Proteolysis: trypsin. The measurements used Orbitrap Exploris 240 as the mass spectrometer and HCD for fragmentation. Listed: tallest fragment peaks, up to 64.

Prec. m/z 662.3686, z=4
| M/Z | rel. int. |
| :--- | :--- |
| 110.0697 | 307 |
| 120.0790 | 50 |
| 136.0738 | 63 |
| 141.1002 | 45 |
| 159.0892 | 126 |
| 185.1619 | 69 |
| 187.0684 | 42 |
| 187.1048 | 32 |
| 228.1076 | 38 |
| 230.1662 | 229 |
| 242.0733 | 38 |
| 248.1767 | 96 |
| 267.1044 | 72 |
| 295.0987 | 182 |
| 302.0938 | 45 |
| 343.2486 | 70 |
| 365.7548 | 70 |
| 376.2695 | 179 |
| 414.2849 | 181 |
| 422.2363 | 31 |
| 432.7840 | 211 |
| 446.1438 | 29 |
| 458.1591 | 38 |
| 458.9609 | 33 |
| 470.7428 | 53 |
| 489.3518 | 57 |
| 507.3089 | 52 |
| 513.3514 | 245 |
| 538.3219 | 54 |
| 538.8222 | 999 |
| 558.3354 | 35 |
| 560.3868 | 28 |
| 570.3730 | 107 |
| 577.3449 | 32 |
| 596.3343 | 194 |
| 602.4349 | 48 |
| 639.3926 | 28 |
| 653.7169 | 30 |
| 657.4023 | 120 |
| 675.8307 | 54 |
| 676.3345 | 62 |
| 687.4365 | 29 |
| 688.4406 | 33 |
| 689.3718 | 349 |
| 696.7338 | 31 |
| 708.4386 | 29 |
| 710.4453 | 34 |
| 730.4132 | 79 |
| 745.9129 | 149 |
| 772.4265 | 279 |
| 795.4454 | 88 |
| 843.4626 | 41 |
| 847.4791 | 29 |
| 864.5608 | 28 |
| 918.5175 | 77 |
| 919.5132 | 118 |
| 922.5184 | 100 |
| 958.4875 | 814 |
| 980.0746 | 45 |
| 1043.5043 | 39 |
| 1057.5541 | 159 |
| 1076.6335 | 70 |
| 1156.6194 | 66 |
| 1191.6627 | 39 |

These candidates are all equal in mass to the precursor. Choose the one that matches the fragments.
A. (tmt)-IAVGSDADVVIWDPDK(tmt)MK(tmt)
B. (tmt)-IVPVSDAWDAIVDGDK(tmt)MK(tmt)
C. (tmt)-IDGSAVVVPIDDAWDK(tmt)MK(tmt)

Option A, (tmt)-IAVGSDADVVIWDPDK(tmt)MK(tmt). Count the b and y ions that match: 21 for A, 5 for B and 7 for C.

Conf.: firm
Fragment annotation: 159.0892 is immonium W, 187.0684 is DA internal, 230.1662 is cleaved tag, 302.0938 is DAD internal, 343.2486 is b1, 376.2695 is y1, 414.2849 is b2, 432.7840 is y3++, 507.3089 is y2, 513.3514 is b3, 538.8222 is y5++, 570.3730 is b4, 596.3343 is y6++, 639.3926 is b5-H2O, 657.4023 is b5, 689.3718 is y7++, 745.9129 is y8++, 772.4265 is b6, 795.4454 is y9++, 843.4626 is b7, 864.5608 is y3, 958.4875 is b8, 1057.5541 is b9, 1076.6335 is y5, 1156.6194 is b10, 1191.6627 is y6